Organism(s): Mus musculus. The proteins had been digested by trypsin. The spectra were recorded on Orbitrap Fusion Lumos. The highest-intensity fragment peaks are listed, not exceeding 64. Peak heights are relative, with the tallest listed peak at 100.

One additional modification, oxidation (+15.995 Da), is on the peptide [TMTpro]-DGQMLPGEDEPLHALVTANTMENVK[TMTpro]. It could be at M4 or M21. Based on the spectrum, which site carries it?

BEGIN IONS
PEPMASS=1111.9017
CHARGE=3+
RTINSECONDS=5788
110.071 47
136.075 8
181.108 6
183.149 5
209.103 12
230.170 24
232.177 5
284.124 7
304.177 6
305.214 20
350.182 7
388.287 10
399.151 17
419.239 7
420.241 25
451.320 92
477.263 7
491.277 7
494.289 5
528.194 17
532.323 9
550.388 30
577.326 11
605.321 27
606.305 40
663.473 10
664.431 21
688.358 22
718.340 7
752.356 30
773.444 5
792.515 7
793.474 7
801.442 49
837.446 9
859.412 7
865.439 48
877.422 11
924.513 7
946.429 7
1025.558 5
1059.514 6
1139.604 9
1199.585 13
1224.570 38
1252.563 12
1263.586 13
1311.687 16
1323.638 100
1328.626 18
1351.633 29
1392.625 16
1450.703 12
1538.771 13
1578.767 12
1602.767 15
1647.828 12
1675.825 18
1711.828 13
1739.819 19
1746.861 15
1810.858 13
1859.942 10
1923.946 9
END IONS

Ion evidence (b4 at 752.356, b5 at 865.439 and b13 at 1739.819) fits M4, not M21. The modification lies on M4, hence [TMTpro]-DGQM[Oxidation]LPGEDEPLHALVTANTMENVK[TMTpro].

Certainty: 0.99
Peak assignments: y1 = 451.32; y2 = 550.39; y3 = 664.43; y4 = 793.47; y5 = 924.51; y6 = 1025.56; y7 = 1139.60; y9 = 1311.69; b1 = 420.24; b2 = 477.26; b3 = 605.32; b4 = 752.36; b5 = 865.44; b9 = 1263.59; b10 = 1392.63; b12 = 1602.77; b13 = 1739.82; b14 = 1810.86; b15 = 1923.95; b4-CH4SO = 688.36; b5-CH4SO = 801.44; b9-CH4SO = 1199.59; b10-CH4SO = 1328.63; b12-CH4SO = 1538.77; b13-CH4SO = 1675.83; b14-CH4SO = 1746.86; b15-CH4SO = 1859.94; a3 = 577.33; a5 = 837.45; a13 = 1711.83; int HA-CO = 181.11; int HA = 209.10; int PGE = 284.12; int PGED = 399.15; int PLHA = 419.24; int PGEDE = 528.19; int PLHAL = 532.32; H immonium = 110.07; tag ion = 305.21